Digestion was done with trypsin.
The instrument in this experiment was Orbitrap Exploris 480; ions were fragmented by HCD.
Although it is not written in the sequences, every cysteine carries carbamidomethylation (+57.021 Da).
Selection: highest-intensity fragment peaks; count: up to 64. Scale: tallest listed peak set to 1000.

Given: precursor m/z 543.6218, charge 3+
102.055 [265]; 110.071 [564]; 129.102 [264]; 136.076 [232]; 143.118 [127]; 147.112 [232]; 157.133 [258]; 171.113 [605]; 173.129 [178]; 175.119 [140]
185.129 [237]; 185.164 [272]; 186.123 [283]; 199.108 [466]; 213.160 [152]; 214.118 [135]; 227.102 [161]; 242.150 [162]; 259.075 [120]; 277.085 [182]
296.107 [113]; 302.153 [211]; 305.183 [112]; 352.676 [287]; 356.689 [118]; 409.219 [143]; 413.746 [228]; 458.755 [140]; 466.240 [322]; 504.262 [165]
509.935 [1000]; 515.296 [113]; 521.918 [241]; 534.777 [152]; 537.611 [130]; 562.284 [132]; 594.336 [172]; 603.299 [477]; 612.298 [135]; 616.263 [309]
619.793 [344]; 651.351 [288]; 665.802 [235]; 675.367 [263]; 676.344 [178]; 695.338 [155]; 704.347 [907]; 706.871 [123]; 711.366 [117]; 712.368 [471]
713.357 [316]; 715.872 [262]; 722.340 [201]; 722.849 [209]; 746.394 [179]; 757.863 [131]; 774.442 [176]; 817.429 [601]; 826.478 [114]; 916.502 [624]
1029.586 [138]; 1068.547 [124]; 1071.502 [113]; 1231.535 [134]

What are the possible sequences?
TPENGTIVITHYQR
Est. probability: 0.90

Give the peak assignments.
- Imm-E, 102.055
- Imm-H, 110.071
- Imm-Y, 136.076
- a2, 171.113
- y1, 175.119
- int(IV-CO), 185.164
- b2, 199.108
- int(IV), 213.160
- int(PE), 227.102
- y4(2+), 302.153
- y5(2+), 352.676
- y6(2+), 409.219
- y7(2+), 458.755
- y3, 466.240
- y13(3+), 509.935
- y8(2+), 515.296
- prec-H2O(3+), 537.611
- y10(2+), 594.336
- y4, 603.299
- int(PENGTI), 612.298
- y11(2+), 651.351
- b7-H2O, 695.338
- y5, 704.347
- y12-H2O(2+), 706.871
- y12(2+), 715.872
- y6, 817.429
- y7, 916.502
- y8, 1029.586